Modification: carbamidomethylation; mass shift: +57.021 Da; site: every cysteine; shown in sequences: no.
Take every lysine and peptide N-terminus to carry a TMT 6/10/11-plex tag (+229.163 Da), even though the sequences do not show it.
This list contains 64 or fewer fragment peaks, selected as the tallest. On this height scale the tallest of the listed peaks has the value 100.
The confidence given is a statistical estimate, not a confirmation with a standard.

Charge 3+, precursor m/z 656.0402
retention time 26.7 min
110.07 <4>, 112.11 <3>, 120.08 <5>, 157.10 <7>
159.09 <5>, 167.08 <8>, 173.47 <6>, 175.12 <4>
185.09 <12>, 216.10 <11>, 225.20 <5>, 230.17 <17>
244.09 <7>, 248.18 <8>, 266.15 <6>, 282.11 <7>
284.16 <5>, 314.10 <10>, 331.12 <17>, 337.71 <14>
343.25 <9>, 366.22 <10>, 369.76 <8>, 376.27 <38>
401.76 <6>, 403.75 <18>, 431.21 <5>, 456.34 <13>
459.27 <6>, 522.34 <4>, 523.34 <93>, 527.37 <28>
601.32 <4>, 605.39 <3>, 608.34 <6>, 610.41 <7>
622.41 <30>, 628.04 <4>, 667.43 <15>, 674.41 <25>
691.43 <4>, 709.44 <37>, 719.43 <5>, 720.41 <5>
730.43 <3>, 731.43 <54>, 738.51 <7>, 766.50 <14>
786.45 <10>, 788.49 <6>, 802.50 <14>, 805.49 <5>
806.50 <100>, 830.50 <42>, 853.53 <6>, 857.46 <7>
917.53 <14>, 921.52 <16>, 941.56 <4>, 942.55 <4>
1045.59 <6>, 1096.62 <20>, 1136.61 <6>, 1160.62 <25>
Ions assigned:
120.08 Imm-F
157.10 int(GV)
167.08 int(PS-H2O)
185.09 int(PS)
216.10 int(SQ)
230.17 tag ion
244.09 int(QD)
266.15 int(PSV-H2O)
284.16 int(PSV)
331.12 int(SQD)
343.25 b1
376.27 y1
403.75 y5(2+)
456.34 b2
523.34 y2
527.37 b3
605.39 y3-NH3
610.41 b4-CH4SO
622.41 y3
667.43 b5-CH4SO
674.41 b4
691.43 y4-H2O
709.44 y4
731.43 b5
766.50 b6-CH4SO
788.49 y5-H2O
802.50 a6
806.50 y5
830.50 b6
853.53 b7-CH4SO
917.53 b7
921.52 y6
1045.59 b8
1096.62 b9-CH4SO
1136.61 y8
1160.62 b9
Proposed peptide: LLAM(+15.99)GVSQDPSVFK - 99%
Modified residues: oxidation on M4; Elemental formula: C83[13C]8H150N18[15N]2O25S; Precursor mass error: -1.2 ppm; Share of listed intensity explained: 81%; Protein: Septin-like protein (CTHT_0032480, G0S572); Position in protein: 476-489; Organism: Chaetomium thermophilum; Measured neutral mass: 1965.099 Da; Residues whose order the peaks leave open: none

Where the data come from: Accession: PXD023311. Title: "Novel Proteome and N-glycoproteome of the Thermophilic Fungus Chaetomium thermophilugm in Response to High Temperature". The sample derives from Thermochaetoides thermophila. Recorded for this sample: strain: CGMCC 3.17990; material: mycelium; medium: CCM medium; time: 3 days growth; temperature: 30, 50 and 55 °C mixed in one TMT set; fraction: 1. Enzymatic digestion was performed using trypsin. Spectra from Q Exactive Plus, fragmentation method HCD.